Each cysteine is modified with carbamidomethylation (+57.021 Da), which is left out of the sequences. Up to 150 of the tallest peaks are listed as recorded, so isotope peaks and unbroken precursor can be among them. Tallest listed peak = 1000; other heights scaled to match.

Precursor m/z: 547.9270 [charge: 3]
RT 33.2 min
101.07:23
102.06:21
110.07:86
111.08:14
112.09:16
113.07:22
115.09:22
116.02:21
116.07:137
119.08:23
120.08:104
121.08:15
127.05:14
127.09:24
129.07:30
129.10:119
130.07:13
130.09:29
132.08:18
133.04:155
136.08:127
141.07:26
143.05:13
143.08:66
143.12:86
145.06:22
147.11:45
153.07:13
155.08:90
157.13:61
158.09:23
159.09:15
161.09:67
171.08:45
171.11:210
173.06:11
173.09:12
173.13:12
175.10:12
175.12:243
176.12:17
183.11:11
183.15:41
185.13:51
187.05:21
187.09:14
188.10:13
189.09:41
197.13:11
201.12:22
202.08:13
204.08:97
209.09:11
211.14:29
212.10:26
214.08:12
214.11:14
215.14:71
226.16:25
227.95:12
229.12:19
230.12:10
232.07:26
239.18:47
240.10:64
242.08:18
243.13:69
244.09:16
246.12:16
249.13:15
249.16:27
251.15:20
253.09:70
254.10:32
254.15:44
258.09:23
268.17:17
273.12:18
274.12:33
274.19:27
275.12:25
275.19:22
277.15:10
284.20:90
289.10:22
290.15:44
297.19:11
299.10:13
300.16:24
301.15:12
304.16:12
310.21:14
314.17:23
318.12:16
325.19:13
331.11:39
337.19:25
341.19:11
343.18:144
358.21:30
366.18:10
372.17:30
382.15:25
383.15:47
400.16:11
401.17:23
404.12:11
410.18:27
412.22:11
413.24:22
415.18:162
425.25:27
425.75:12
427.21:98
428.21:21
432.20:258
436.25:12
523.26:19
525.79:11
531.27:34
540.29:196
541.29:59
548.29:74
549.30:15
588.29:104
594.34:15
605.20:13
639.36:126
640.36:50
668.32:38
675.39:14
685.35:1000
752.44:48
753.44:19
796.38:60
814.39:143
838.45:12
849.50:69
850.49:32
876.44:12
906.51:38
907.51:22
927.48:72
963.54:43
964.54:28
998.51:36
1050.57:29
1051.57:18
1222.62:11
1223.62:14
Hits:
  STCAGDSGGPLVLHDR [near certain, 99%]
Molecular formula: C66H108N22O25S
Monoisotopic mass: 1640.7577 Da
Precursor error: +0.9 ppm
Intensity explained: 28%
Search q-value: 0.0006
Protein's organism: Drosophila melanogaster
Order taken from the database: S1-T2, C3-A4, G5-D6
Peak assignments: {"110.07": "Imm-H", "111.08": "Imm-H M+1", "112.09": "Imm-R-NH3", "133.04": "Imm-C(cam)", "158.09": "y1-NH3", "161.09": "a2", "171.08": "b2-H2O", "175.12": "y1", "176.12": "y1 M+1", "189.09": "b2", "202.08": "internal-SGG", "212.10": "internal-GGP", "214.11": "y3++", "244.09": "internal-AGD", "268.17": "internal-GPL", "273.12": "y2-NH3", "289.10": "internal-CAG", "290.15": "y2", "310.21": "internal-PLV", "325.19": "internal-GGPL", "331.11": "b3-H2O", "366.18": "internal-LHD", "404.12": "internal-CAGD", "410.18": "y3-NH3", "425.25": "y7++", "425.75": "y7++ M+1", "427.21": "y3", "428.21": "y3 M+1", "523.26": "y4-NH3", "525.79": "y10++", "540.29": "y4", "541.29": "y4 M+1", "639.36": "y5", "640.36": "y5 M+1", "675.39": "internal-PLVLHD", "752.44": "y6", "753.44": "y6 M+1", "849.50": "y7", "850.49": "y7 M+1", "906.51": "y8", "907.51": "y8 M+1", "963.54": "y9", "964.54": "y9 M+1", "1050.57": "y10", "1051.57": "y10 M+1", "1222.62": "y12", "1223.62": "y12 M+1"}

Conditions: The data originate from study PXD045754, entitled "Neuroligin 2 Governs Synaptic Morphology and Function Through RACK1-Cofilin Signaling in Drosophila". The sample was taken from Drosophila melanogaster. Recorded for this sample: extract: affinity pull-down. Enzymatic digestion was performed using trypsin. Fragmentation was carried out by HCD, with Q Exactive as the instrument.